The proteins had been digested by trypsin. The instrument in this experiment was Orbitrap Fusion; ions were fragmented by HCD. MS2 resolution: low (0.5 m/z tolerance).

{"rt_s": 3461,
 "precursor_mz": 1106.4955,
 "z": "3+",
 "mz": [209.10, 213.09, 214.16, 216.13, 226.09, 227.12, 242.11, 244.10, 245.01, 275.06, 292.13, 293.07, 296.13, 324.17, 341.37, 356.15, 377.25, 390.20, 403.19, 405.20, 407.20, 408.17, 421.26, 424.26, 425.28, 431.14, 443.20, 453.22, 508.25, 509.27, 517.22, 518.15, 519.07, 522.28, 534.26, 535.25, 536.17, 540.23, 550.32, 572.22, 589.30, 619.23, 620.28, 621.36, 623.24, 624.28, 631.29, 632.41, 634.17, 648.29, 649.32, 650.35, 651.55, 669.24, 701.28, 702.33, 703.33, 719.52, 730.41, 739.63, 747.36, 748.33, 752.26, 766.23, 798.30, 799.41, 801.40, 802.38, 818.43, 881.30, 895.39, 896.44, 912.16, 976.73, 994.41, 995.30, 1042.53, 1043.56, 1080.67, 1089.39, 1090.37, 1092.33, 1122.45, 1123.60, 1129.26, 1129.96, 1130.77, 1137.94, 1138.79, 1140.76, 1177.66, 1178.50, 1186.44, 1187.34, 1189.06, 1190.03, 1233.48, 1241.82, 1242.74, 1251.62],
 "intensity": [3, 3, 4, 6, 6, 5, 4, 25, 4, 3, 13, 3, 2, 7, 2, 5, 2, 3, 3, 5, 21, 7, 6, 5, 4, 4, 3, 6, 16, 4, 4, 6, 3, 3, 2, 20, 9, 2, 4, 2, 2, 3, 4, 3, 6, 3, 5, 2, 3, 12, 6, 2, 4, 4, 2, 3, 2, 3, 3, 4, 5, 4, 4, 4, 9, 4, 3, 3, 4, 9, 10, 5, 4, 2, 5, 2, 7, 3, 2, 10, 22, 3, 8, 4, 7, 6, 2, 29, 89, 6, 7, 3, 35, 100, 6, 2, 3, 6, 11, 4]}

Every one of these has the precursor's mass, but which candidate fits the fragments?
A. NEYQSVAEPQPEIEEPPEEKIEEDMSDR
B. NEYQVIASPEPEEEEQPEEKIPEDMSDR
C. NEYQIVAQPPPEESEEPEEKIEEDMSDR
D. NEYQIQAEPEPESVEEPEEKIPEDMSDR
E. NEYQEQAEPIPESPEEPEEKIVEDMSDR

It is C, NEYQIVAQPPPEESEEPEEKIEEDMSDR. Looking at matched b and y ions, we get 12 for A, 13 for B, 22 for C, 12 for D and 10 for E.

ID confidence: 0.99
Fragment annotation: y3+ at 377.25, y4+ at 508.25, y5+ at 623.24, y6+ at 752.26, y7+ at 881.30, y8+ at 994.41, y10+ at 1251.62, y19++ at 1137.94, y20++ at 1186.44, b2+ at 244.10, b3+ at 407.20, b4+ at 535.25, b5+ at 648.29, b6+ at 747.36, b7+ at 818.43, b2-H2O+ at 226.09, b4-H2O+ at 517.22, b4-NH3+ at 518.15, b5-NH3+ at 631.29, b7-NH3+ at 801.40, a2+ at 216.13, y18++ or b19-H2O++ at 1089.39, b3+ iso1 at 408.17, y4+ iso1 at 509.27, b4+ iso1 at 536.17, y5+ iso1 at 624.28, b5-NH3+ iso1 at 632.41, b5+ iso1 at 649.32, y8+ iso1 at 995.30